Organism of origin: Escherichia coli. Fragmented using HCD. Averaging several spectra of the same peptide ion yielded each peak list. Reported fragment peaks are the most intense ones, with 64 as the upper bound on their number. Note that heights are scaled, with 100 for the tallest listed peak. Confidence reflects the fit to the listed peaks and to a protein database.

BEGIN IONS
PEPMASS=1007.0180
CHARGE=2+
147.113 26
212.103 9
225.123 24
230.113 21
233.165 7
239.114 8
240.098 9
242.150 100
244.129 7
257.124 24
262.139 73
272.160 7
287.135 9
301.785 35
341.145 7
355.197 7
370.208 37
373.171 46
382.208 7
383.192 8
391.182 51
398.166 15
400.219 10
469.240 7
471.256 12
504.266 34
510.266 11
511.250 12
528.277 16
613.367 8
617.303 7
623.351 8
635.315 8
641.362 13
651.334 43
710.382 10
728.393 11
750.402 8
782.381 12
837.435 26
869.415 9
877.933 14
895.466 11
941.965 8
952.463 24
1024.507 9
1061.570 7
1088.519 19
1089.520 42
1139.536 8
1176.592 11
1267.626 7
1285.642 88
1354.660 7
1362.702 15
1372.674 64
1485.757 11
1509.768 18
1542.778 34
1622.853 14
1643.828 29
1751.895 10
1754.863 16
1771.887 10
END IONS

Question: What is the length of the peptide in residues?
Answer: 18 residues.

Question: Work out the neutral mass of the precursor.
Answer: Multiplying (m/z − 1.00728) by 2 gives a neutral mass of 2012.021 Da.

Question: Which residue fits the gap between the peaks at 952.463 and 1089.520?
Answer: The gap comes to 137.057. The residue that fits is histidine (H), residue mass 137.059.

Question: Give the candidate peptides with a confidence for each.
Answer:
1) IQQTGLSPVHDSVFIEDK (almost certain, 99%)

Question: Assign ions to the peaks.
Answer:
- y1, 147.113
- int. QT-H2O, 212.103
- b2-NH3, 225.123
- int. QT, 230.113
- b2, 242.150
- y2-H2O, 244.129
- int. QQ, 257.124
- y2, 262.139
- int. TGL, 272.160
- int. QTG, 287.135
- int. GLSP, 355.197
- b3, 370.208
- y3-H2O, 373.171
- y3, 391.182
- int. QTGL, 400.219
- b4, 471.256
- y4, 504.266
- b5-H2O, 510.266
- b5-NH3, 511.250
- b5, 528.277
- a6, 613.367
- b6-H2O, 623.351
- int. PVHDSV, 635.315
- b6, 641.362
- y5, 651.334
- b7-H2O, 710.382
- b7, 728.393
- y6, 750.402
- y7, 837.435
- y16-NH3 2+, 877.933
- y17-NH3 2+, 941.965
- y8, 952.463
- b10, 1061.570
- y9, 1089.520
- b11, 1176.592
- y11-H2O, 1267.626
- y11, 1285.642
- y12-H2O, 1354.660
- b13, 1362.702
- y12, 1372.674
- y13, 1485.757
- b14, 1509.768
- y14, 1542.778
- b15, 1622.853
- y15, 1643.828
- b16, 1751.895
- y16-NH3, 1754.863
- y16, 1771.887

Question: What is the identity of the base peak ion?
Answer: The ion at m/z 242.150 is b2, corresponding to the first 2 residues (IQ), charge 1+.

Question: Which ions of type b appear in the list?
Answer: b2, b3, b4, b5, b6, b7, b10, b11, b13, b14, b15 and b16.

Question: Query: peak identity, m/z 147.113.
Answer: m/z 147.113 corresponds to y1, i.e. the last residue (K), charge 1+.